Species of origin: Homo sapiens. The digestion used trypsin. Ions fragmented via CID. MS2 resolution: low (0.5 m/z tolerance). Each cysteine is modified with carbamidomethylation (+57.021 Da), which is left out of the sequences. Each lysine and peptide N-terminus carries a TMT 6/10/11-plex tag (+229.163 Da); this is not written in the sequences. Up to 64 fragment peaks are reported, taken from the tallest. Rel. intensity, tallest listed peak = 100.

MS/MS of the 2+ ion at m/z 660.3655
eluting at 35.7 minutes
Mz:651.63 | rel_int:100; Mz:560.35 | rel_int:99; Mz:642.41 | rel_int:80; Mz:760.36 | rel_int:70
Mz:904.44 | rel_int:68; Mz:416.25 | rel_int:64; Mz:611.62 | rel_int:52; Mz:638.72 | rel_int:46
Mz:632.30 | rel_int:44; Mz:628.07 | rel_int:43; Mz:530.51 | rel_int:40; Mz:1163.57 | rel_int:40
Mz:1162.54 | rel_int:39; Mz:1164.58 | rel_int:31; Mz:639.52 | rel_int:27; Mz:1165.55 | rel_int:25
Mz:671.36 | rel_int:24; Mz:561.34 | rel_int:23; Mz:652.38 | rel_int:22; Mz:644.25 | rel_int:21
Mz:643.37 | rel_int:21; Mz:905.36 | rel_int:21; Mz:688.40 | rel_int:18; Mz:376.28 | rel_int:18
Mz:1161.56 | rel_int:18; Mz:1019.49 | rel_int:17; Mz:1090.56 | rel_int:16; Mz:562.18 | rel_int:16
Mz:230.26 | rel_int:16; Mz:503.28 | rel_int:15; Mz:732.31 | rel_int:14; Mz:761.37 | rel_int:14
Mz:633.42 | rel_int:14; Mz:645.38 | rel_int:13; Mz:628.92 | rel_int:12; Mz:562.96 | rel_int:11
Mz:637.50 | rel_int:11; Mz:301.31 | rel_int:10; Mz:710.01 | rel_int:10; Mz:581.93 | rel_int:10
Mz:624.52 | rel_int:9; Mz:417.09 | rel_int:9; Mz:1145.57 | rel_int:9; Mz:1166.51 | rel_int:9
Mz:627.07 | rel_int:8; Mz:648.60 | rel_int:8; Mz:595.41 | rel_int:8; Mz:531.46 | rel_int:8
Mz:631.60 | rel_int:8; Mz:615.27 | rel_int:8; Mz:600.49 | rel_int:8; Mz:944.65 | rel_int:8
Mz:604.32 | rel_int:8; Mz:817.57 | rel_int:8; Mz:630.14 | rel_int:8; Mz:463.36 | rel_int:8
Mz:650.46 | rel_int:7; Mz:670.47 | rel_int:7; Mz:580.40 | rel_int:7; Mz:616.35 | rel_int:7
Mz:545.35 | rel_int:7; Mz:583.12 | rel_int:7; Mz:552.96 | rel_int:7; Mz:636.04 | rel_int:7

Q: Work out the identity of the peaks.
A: b1 301.31, y1 376.28, b2 416.25, b2 M+1 417.09, y2 463.36, b3 503.28, y3 560.35, y3 M+1 561.34, a4 604.32, b4-NH3 615.27, b4 632.30, b4 M+1 633.42, precursor-H2O²⁺ 651.63, y4-H2O 670.47, y4-NH3 671.36, y4 688.40, a5 732.31, b5 760.36, b5 M+1 761.37, y5 817.57, y6 904.44, y6 M+1 905.36, y7 1019.49

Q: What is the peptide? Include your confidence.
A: ADSEQPSK, probability 99%